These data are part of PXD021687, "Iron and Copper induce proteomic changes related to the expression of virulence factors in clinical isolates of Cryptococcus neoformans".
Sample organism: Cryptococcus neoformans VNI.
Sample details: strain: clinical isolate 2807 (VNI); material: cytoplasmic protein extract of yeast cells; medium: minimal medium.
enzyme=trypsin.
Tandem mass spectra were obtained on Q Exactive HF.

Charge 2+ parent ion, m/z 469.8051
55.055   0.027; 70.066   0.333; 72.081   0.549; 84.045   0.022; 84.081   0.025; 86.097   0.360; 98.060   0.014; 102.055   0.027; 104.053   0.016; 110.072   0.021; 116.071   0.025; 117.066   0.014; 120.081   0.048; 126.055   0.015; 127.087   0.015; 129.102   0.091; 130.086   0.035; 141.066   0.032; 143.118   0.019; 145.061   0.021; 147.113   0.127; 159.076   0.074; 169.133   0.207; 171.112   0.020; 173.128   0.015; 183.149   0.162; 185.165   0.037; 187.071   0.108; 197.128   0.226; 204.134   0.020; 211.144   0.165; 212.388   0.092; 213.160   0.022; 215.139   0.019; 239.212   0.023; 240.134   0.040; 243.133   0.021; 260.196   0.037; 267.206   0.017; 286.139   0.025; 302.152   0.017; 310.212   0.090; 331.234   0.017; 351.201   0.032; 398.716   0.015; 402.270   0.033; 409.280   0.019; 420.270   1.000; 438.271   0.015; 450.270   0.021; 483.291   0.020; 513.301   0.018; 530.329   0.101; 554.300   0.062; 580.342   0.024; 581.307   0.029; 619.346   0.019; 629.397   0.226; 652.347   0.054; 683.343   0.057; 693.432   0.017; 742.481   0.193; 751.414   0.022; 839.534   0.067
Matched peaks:
147.11  y1
260.20  y2
331.23  y3
402.27  y4
530.33  y5
629.40  y6
742.48  y7
839.53  y8
420.27  y8^2
197.13  b2
310.21  b3
409.28  b4
129.10  y1-H2O
130.09  y1-NH3
513.30  y5-NH3
169.13  a2
183.15  internal PL-CO
185.17  internal LV-CO
211.14  internal PL
213.16  internal LV
438.27  internal PLVQ
580.34  internal PLVQAA
70.07  P immonium
72.08  V immonium
84.05  Q-NH3 immonium
84.08  K-NH3 immonium
86.10  L/I immonium
First choice: VPLVQAALK [secure]
Modified residues: none; Theoretical neutral mass: 937.5961 Da; Explained intensity: 79%; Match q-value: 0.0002; From protein: Hypoxia up-regulated 1 (CNAG_03899, J9VLF7); Taxon: Cryptococcus neoformans; Precursor neutral mass: 937.596 Da; Order not fixed by the main ion series: none
Probable second peptide in the scan: GEVAMVFGK (2+, m/z 469.24): b2 187.07, y2 204.13, b3 286.14, y3 351.20, y4 450.27, y5 581.31, y6 652.35, y7 751.41